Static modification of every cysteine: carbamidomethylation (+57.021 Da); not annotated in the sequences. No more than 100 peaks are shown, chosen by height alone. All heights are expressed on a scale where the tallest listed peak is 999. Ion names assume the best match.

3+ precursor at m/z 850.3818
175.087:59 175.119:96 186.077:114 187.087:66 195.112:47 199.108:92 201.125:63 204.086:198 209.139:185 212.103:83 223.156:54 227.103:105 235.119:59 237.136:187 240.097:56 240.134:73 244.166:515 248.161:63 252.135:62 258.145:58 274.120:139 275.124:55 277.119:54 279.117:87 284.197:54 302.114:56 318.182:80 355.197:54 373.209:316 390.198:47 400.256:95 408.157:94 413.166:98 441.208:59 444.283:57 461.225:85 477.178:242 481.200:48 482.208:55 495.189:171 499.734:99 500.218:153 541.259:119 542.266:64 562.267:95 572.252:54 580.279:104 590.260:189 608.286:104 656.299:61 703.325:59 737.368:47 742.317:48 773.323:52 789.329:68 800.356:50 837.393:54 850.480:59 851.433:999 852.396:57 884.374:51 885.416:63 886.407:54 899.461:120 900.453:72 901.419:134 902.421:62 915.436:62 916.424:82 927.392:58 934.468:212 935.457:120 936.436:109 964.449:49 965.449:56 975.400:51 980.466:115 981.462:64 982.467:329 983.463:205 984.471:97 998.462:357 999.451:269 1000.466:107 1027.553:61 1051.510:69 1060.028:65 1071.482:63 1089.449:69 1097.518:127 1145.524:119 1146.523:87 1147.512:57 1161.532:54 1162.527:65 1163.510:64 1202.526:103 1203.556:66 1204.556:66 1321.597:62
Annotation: 248.161 (y2 +TK), 800.356 (y6), 901.419 (y7 +T), 998.462 (y8 +P), 499.734 (y8++), 1161.532 (y9 +Y), 302.114 (b2 +DW), 1089.449 (b8), 1202.526 (b9 +L), 884.374 (y7-NH3), 934.468 (y8-CH4SO), 980.466 (y8-H2O), 572.252 (y9-H2O++), 274.120 (a2), 275.124 (a2 13C), 902.421 (y7 13C), 981.462 (y8-H2O 13C), 1162.527 (y9 13C)
Best hit: DWKPWTDCLWYPTQNM(ox)YTK (prob. 0.90)
Chemical formula: C118H161N27O33S2
Calculated monoisotopic mass: 2548.1192 Da
Precursor error: +1.7 ppm
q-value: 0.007
Precursor neutral mass: 2548.124 Da
Residues whose order the peaks leave open: D1-W2, K3-C8, Q14-Y17, T18-K19

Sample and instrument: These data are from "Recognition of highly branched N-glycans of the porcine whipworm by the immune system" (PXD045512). Derived from Trichuris suis. The proteins were cleaved with trypsin. MS used: Q Exactive.